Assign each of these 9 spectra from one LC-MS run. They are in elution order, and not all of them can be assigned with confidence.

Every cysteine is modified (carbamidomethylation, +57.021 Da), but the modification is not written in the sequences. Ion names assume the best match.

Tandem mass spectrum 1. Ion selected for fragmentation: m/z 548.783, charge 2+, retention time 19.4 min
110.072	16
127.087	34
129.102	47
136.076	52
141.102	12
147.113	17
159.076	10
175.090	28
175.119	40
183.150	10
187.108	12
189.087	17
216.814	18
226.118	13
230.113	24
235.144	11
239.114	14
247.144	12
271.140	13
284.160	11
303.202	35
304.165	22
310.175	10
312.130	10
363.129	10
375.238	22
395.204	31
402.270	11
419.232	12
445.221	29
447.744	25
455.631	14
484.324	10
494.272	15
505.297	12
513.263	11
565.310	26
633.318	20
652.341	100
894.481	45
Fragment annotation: {"136.076": "imm(Y)", "159.076": "int SA", "175.090": "a2", "175.119": "y1", "395.204": "y3", "445.221": "b3", "447.744": "y7++", "494.272": "y4", "513.263": "y8++", "565.310": "y5", "652.341": "y6", "894.481": "y7"}
Best match: AMK[GG]SAVGYR
Conf.: very high
Alternatives: none close
Modifications: a diglycine remnant of ubiquitin on K3
Intensity explained: 47%

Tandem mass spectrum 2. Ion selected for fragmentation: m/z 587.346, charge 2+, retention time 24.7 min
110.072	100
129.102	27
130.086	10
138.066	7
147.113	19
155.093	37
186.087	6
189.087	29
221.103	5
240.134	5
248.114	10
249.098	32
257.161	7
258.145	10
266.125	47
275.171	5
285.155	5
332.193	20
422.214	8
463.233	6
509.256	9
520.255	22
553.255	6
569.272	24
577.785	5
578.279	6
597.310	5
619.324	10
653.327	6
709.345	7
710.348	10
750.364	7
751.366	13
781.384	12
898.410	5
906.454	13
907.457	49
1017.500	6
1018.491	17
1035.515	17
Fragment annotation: {"129.102": "y1-H2O", "130.086": "y1-NH3", "147.113": "y1", "257.161": "y2-H2O", "258.145": "y2-NH3", "275.171": "y2"}
Best match: GKDTSVIVVQK
Conf.: low
Alternatives: none close

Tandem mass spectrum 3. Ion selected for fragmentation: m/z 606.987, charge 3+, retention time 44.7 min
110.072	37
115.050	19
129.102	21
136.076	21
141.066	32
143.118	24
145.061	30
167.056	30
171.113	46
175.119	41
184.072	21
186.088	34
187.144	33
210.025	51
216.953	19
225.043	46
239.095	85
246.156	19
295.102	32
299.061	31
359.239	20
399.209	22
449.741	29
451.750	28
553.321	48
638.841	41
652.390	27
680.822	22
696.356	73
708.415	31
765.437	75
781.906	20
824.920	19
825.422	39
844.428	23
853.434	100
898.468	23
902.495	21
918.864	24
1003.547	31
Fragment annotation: {"110.072": "imm(H)", "143.118": "a2", "145.061": "int GS", "171.113": "b2", "175.119": "y1", "399.209": "y3", "451.750": "y8++", "638.841": "y12++", "696.356": "y13++", "708.415": "y6", "765.437": "y7", "824.920": "y16++", "844.428": "y17-H2O++", "853.434": "y17++", "902.495": "y8", "1003.547": "y9"}
Best match: IGSGLDSSVTHGPVIHSR
Conf.: very high
Alternatives: none close
Modifications: none
Intensity explained: 46%

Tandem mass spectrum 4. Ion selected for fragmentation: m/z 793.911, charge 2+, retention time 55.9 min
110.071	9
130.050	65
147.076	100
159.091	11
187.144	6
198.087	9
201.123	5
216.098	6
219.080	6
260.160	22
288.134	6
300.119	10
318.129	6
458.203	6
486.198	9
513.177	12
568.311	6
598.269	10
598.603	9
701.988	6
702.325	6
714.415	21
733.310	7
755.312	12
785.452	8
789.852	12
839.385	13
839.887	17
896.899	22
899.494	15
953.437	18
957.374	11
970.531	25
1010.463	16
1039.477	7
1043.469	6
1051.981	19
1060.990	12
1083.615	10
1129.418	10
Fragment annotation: {"159.091": "imm(W)", "300.119": "b3-H2O", "318.129": "b3", "486.198": "b4-H2O", "568.311": "int PEK[GG]V", "714.415": "y5", "785.452": "y6", "899.494": "y7", "953.437": "b9-NH3", "970.531": "y8", "1083.615": "y9"}
Best match: ESTWLANAPEK[GG]VK
Conf.: moderate
Alternatives: ESTWLANAPEKVK[GG] (very low)

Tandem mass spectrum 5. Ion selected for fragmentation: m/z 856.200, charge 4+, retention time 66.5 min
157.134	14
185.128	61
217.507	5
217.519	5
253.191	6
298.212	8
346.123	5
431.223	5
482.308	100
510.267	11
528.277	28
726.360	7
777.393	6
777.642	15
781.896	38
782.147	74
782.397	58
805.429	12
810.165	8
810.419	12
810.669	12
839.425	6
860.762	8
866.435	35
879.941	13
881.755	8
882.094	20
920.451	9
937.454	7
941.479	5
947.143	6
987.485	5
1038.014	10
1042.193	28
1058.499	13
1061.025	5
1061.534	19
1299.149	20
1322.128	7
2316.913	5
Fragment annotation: {"157.134": "a2", "185.128": "b2", "298.212": "b3", "431.223": "int STK[GG]", "482.308": "y4", "510.267": "y9++", "528.277": "int PSTK[GG]", "726.360": "y13++", "781.896": "y28++++", "782.147": "y28++++ M+1", "782.397": "y28++++ M+2", "805.429": "y7", "810.165": "y29++++", "810.419": "y29++++ M+1", "810.669": "y29++++ M+2", "866.435": "y24+++", "879.941": "y16++", "920.451": "y8", "937.454": "y17++", "947.143": "y25+++", "1042.193": "y28+++", "1299.149": "y24++"}
Best match: IALPSTK[GG]PGLQQTVDGHIHASHVDHADPIPR
Conf.: high
Alternatives: none close
Modifications: a diglycine remnant of ubiquitin on K7
Intensity explained: 79%

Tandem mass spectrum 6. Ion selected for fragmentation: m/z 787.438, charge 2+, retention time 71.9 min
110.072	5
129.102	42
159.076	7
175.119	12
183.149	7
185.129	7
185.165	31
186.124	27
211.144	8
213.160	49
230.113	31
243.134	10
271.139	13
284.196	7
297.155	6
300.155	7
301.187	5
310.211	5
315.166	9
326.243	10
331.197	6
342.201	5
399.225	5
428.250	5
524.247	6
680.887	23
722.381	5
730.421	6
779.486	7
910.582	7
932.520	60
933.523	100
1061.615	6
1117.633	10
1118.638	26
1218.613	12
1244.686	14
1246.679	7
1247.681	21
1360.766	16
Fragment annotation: {"175.119": "y1", "185.129": "b2", "284.196": "b3"}
Best match: AIVLQDKFENLGAR
Conf.: low
Alternatives: none close

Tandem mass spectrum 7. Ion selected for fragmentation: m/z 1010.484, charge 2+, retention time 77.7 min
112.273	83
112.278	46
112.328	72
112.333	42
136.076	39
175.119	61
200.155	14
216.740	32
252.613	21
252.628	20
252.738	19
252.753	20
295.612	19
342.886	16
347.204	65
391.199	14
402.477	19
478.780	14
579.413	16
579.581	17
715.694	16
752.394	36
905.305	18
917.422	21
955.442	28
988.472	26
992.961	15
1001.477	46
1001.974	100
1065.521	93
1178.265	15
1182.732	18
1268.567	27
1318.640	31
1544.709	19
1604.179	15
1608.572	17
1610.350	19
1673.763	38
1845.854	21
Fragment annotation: {"136.076": "imm(Y)", "175.119": "y1", "347.204": "y3", "391.199": "b4", "752.394": "y6", "955.442": "b8", "1001.477": "precursor-H2O++", "1001.974": "precursor-NH3++", "1065.521": "y9", "1268.567": "b11", "1318.640": "y11-NH3", "1544.709": "b13", "1673.763": "b14", "1845.854": "b16"}
Best match: GLYGYMNRPSELYEATR
Conf.: high
Alternatives: none close
Modifications: none
Intensity explained: 49%

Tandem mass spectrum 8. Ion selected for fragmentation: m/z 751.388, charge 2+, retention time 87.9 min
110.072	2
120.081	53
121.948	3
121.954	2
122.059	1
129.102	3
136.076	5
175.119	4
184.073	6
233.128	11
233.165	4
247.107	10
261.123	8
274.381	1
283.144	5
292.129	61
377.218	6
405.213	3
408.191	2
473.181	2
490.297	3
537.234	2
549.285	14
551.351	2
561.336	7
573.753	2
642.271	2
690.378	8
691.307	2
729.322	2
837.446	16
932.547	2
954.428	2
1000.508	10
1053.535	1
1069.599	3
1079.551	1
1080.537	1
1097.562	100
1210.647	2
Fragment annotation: {"120.081": "imm(F)", "136.076": "imm(Y)", "175.119": "y1", "233.128": "int PY-CO", "261.123": "int PY", "292.129": "b3", "377.218": "a4", "405.213": "b4", "408.191": "int PYF", "490.297": "y4", "537.234": "int PYFE", "549.285": "y9++", "561.336": "y5", "690.378": "y6", "837.446": "y7", "1000.508": "y8", "1079.551": "y9-H2O", "1080.537": "y9-NH3", "1097.562": "y9", "1210.647": "y10"}
Best match: SGFIPYFEATITR
Conf.: very high
Alternatives: none close
Modifications: none
Intensity explained: 84%

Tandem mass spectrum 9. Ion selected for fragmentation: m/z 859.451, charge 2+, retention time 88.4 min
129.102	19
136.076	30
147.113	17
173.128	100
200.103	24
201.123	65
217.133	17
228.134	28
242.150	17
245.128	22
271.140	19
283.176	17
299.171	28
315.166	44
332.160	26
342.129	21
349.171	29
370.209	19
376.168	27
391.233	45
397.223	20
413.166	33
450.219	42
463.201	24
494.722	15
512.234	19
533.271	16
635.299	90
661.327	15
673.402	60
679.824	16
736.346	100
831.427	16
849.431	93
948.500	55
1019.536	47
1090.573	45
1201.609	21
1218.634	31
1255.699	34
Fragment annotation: {"129.102": "y1-H2O", "147.113": "y1", "376.168": "b3", "391.233": "y3", "463.201": "b4", "673.402": "y6", "1255.699": "y10"}
Best match: MPFSPWLWPGKPFK
Conf.: high
Alternatives: none close
Modifications: none
Intensity explained: 16%

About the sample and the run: Sample organism: Phaffia rhodozyma. Sample details: strain: CBS 6938; genotype: wild type; material: cells; time: 12 h culture; extract: K-ε-GG ubiquitin remnant peptide enrichment. Proteins were digested with trypsin. Fragmentation was carried out by HCD, with Q Exactive HF-X as the instrument.